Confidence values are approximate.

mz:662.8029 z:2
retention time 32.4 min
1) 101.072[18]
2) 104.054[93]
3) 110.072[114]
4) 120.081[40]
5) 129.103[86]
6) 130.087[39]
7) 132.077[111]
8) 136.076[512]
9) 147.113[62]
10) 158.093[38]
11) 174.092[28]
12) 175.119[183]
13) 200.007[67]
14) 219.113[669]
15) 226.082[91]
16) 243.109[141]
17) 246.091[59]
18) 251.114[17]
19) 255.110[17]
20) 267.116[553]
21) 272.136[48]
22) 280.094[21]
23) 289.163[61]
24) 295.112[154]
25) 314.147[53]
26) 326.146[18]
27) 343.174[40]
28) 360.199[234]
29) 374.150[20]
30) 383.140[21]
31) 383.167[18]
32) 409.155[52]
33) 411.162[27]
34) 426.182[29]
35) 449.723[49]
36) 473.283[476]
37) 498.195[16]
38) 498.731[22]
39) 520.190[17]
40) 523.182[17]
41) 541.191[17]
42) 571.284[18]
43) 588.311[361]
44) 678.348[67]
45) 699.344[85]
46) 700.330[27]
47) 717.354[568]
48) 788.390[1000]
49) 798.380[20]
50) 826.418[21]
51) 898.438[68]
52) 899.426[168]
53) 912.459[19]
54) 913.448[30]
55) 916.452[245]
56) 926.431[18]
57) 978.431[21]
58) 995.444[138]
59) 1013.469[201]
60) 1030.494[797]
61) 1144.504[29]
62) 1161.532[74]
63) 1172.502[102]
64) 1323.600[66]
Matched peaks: y1 +R (175.12), y2 +N (289.16), y3 +A (360.20), y4 +I (473.28), y5 +D (588.31), y6 +E (717.35), y7 +A (788.39), y8 +Q (916.45), y9 +N (1030.49), y10 +M (1161.53), b2 +YM (295.11), b3 +N (409.16), y1-NH3 (158.09), y2-NH3 (272.14), y3-NH3 (343.17), y5-NH3 (571.28), y6-H2O (699.34), y6-NH3 (700.33), y8-H2O (898.44), y8-NH3 (899.43), y8-H2O++ (449.72), y9-NH3 (1013.47), y10-NH3 (1144.50), b4-NH3 (520.19), a2 (267.12), internal NQ (243.11), internal MN (246.09), internal NQA (314.15), internal MNQ (374.15), immonium Q (101.07), immonium M (104.05), immonium Y (136.08)
Peptide call: YMNQAEDIANR
Reliability: 99%
Mods: none
Elemental formula: C54H85N17O20S
Calculated monoisotopic mass: 1323.5877 Da
Intensity explained: 76%
Precursor neutral mass: 1323.591 Da
Order not shown by the fragments: none

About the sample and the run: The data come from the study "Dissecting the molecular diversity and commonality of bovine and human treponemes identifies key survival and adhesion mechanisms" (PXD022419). The sample: organism: Treponema phagedenis; material: cell pellet. Proteins were cut into peptides with trypsin. The mass spectrometer was Q Exactive.